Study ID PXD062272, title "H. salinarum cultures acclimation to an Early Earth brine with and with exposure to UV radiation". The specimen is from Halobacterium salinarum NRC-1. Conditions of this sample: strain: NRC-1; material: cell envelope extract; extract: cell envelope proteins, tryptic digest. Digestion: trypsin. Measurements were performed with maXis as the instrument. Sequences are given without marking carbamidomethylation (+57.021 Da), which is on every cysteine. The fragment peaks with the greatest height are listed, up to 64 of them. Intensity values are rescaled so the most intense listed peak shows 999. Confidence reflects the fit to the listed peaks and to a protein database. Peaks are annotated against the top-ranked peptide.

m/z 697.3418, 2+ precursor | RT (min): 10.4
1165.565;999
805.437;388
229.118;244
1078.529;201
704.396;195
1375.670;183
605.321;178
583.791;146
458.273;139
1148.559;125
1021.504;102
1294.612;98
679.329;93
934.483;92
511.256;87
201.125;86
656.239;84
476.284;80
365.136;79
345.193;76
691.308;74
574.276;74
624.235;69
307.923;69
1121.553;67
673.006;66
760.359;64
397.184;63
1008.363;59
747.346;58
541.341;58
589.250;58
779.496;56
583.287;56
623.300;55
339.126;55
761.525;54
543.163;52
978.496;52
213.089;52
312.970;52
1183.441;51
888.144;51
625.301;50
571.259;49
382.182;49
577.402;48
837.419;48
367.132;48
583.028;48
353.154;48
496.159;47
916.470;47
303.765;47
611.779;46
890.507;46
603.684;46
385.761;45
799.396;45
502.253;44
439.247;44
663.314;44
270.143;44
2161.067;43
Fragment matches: 476.28 [y4], 605.32 [y5], 704.40 [y6], 805.44 [y7], 934.48 [y8], 1021.50 [y9], 511.26 [y9^2], 1078.53 [y10], 1165.57 [y11], 583.29 [y11^2], 1294.61 [y12], 229.12 [b2], 589.25 [b6], 458.27 [y4-H2O], 916.47 [y8-H2O], 502.25 [y9-H2O^2], 1148.56 [y11-NH3], 574.28 [y11-H2O^2], 201.13 [a2]
Candidate peptides:
* VESGSETVESTLR 99%
Formula: C56H96N16O25; Precursor error: -3.0 ppm; Cleavages seen: 9 of 12; Source protein: Sensory rhodopsin I transducer (htr1, P0DMI3); Position in protein: 406-418; Neutral mass: 1392.669 Da